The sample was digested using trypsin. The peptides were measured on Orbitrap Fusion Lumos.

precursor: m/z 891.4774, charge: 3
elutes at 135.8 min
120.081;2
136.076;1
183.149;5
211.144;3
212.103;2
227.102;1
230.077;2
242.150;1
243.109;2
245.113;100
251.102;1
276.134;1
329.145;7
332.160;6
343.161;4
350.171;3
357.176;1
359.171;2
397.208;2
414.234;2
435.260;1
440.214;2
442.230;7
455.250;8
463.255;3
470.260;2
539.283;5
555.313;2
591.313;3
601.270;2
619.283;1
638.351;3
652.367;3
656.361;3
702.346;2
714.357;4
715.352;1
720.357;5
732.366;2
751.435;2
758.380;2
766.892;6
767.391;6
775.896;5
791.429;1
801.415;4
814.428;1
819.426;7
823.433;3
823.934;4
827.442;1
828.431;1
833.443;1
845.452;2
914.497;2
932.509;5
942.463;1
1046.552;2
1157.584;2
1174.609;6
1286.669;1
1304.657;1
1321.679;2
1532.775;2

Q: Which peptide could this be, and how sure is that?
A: YSVLQEVLNQFQTLIVNDIPIPE, very strong, 99%

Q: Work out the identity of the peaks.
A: imm F (120.081) | imm Y (136.076) | int(IP-CO) (183.149) | int(IP) (211.144) | y2-H2O (227.102) | int(ND) (230.077) | int(LQ) (242.150) | int(NQ) (243.109) | y2 (245.113) | b2 (251.102) | int(QF) (276.134) | int(VND) (329.145) | b3-H2O (332.160) | int(NDI) (343.161) | b3 (350.171) | int(QEV) (357.176) | a4 (435.260) | int(NDIP) (440.214) | int(IVND) (442.230) | y4 (455.250) | b4 (463.255) | int(VLQE) (470.260) | b5 (591.313) | b6-H2O (702.346) | b6 (720.357) | a7 (791.429) | b7-H2O (801.415) | b7 (819.426) | b8-H2O (914.497) | b8 (932.509) | b9 (1046.552) | b10-NH3 (1157.584) | b10 (1174.609) | b11-NH3 (1304.657) | b11 (1321.679) | b13-H2O (1532.775)

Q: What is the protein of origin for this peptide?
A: RNA-binding protein RMD9-like, mitochondrial (YBR238C, P38330), residues 700 to 722.

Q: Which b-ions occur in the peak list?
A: b2, b3, b4, b5, b6, b7, b8, b9, b10 and b11.